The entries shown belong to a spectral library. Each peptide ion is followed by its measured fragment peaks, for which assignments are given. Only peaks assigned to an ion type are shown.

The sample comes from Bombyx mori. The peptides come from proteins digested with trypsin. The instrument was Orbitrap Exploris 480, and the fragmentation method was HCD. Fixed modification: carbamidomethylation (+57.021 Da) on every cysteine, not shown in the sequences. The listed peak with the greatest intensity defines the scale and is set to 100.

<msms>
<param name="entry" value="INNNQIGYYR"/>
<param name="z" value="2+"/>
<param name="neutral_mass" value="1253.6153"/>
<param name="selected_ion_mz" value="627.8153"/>
<mass_to_charge>558.268 175.120 671.354 1027.497 136.076 913.456 228.135 1141.542 799.412 338.184 211.108 1124.516 1010.474 501.245 158.092 200.139 325.152 321.157 782.387 567.251 896.422 456.223 342.179 584.277 357.154</mass_to_charge>
<abundance>100.0 62.4 59.8 59.3 36.3 34.9 32.4 30.9 30.8 20.9 20.7 17.3 13.1 10.7 10.7 9.9 9.8 9.2 8.6 8.2 7.6 6.2 6.0 6.0 5.8</abundance>
<label>"y4" "y1" "y5" "y8" "imm Y" "y7" "b2" "y9" "y6" "y2" "b2-NH3" "y9-NH3" "y8-NH3" "y3" "y1-NH3" "a2" "b3-NH3" "y2-NH3" "y6-NH3" "b5-NH3" "y7-NH3" "b4" "b3" "b5" "int(NNQ)"</label>
</msms>
Probability correct: 0.99

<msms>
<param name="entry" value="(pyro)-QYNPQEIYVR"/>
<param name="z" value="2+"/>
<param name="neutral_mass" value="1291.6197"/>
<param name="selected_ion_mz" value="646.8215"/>
<mass_to_charge>175.119 136.076 158.093 904.491 679.378 437.253 247.108 807.438 452.749 550.337 274.188 790.408 355.160 444.238 389.146 157.110</mass_to_charge>
<abundance>100.0 67.6 24.4 11.3 11.0 8.4 8.0 7.6 7.5 6.8 6.8 4.8 4.4 4.4 3.7 3.7</abundance>
<label>"y1" "imm Y" "y1-NH3" "y7" "y5" "y3" "a2" "y6" "y7++" "y4" "y2" "y6-NH3" "int(PQE)" "y7-NH3++" "b3" "y1-H2O"</label>
</msms>
Probability correct: 0.90

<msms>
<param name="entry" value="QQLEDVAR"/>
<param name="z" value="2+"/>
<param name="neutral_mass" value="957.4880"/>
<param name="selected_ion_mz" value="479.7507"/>
<mass_to_charge>702.380 589.296 470.743 175.119 460.253 345.226 240.098 239.114 246.157 101.071 571.286 102.055 596.267 229.130 158.093 353.183 358.162 243.135 257.125 830.431 112.087 215.140 695.335 352.199 171.113</mass_to_charge>
<abundance>100.0 79.0 72.9 61.5 59.1 55.0 47.0 33.9 29.1 21.8 21.5 15.1 14.5 12.0 11.0 9.4 9.1 8.5 8.3 8.0 7.8 7.3 7.1 6.0 4.4</abundance>
<label>"y6" "y5" "precursor-H2O++" "y1" "y4" "y3" "b2-NH3" "b2-H2O" "y2" "a1" "y5-H2O" "imm E" "b5-H2O" "a2" "y1-NH3" "b3-NH3" "int(LED)" "int(LE)" "b2" "y7" "imm R-NH3" "int(LE-CO)" "b6-H2O" "b3-H2O" "int(VA)"</label>
</msms>
Probability correct: 0.99

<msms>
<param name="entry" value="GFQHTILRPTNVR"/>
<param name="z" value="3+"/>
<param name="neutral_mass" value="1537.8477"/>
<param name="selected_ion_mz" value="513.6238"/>
<mass_to_charge>603.859 535.329 177.103 667.888 175.119 659.377 586.334 484.805 285.157 402.908 594.855 205.098 199.181 838.488 221.104 428.266 187.144 658.883 215.139 158.092 1052.622 239.114 951.582 371.721 507.954 725.405 227.177</mass_to_charge>
<abundance>100.0 85.5 84.6 55.4 54.2 37.3 36.3 20.9 17.5 15.7 15.6 13.6 11.4 11.0 10.8 10.7 9.9 9.3 9.2 8.3 8.3 7.0 6.4 6.3 6.0 5.8 5.6</abundance>
<label>"y10++" "y9++" "a2" "y11++" "y1" "y11-NH3++" "y5" "y8++" "y5-NH3++" "y10+++" "y10-H2O++" "b2" "int(IL-CO)" "y7-NH3" "int(HT-H2O)" "y7++" "int(TI-CO)" "y11-H2O++" "int(TI)" "y1-NH3" "y9-NH3" "int(HT)" "y8-NH3" "y6++" "precursor-NH3+++" "y6-NH3" "int(IL)"</label>
</msms>
Probability correct: 0.99